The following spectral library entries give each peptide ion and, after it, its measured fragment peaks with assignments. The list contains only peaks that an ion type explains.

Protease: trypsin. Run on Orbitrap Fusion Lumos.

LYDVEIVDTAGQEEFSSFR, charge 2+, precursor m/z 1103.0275
m/z 158.092, intensità 8 y1-NH3 / m/z 175.119, intensità 37 y1 / m/z 249.160, intensità 34 a2 / m/z 277.155, intensità 28 b2 / m/z 342.202, intensità 17 internal VEI / m/z 344.146, intensità 42 internal DVE /
m/z 378.164, intensità 11 internal YDV / m/z 392.183, intensità 100 b3 / m/z 457.229, intensità 27 internal DVEI / m/z 463.254, intensità 15 a4 / m/z 491.249, intensità 16 b4 / m/z 496.255, intensità 19 y4 /
m/z 507.206, intensità 14 internal YDVE / m/z 620.294, intensità 26 b5 / m/z 643.319, intensità 24 y5 / m/z 772.360, intensità 21 y6 / m/z 884.389, intensità 9 y7-NH3 / m/z 901.410, intensità 16 y7 /
m/z 1086.487, intensità 59 y9 / m/z 1087.490, intensità 71 y9+i / m/z 1157.522, intensità 25 y10 / m/z 1258.574, intensità 44 y11 / m/z 1373.594, intensità 52 y12 / m/z 1455.653, intensità 12 y13-NH3 /
m/z 1472.663, intensità 41 y13 / m/z 1585.730, intensità 17 y14 / m/z 1697.760, intensità 16 y15-NH3
Match confidence: very high